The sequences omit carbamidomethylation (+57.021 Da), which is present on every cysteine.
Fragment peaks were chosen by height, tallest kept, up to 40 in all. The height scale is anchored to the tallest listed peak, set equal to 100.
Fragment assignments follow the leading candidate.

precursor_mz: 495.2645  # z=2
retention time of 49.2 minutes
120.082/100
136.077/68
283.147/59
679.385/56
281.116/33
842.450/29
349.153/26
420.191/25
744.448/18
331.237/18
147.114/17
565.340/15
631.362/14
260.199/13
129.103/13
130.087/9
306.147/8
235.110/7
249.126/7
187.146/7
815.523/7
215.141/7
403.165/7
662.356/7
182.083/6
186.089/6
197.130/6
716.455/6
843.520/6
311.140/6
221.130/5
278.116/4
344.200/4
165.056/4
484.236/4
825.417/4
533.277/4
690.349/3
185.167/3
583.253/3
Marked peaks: Imm-F = 120.082 | y_1-H2O = 129.103 | y_1-NH3 = 130.087 | Imm-Y = 136.077 | y_1 = 147.114 | NA internal = 186.089 | AY internal = 235.110 | y_2 = 260.199 | YN internal = 278.116 | a_2 = 283.147 | AYA internal = 306.147 | b_2 = 311.140 | y_3 = 331.237 | YNA internal = 349.153 | NAYA internal = 420.191 | y_5 = 565.340 | y_6-NH3 = 662.356 | y_6 = 679.385 | y_7-NH3 = 825.417 | y_7 = 842.450
Rank 1: FYNAYALK (very high, 99%)
Elemental formula: C49H68N10O12
Calculated monoisotopic mass: 988.5018 Da
Error: +12.8 ppm
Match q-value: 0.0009
Precursor neutral mass: 988.514 Da
Order not shown by the fragments: A4-Y5

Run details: Proteolysis: trypsin. Tandem mass spectra were obtained on Orbitrap Fusion Lumos by means of HCD fragmentation.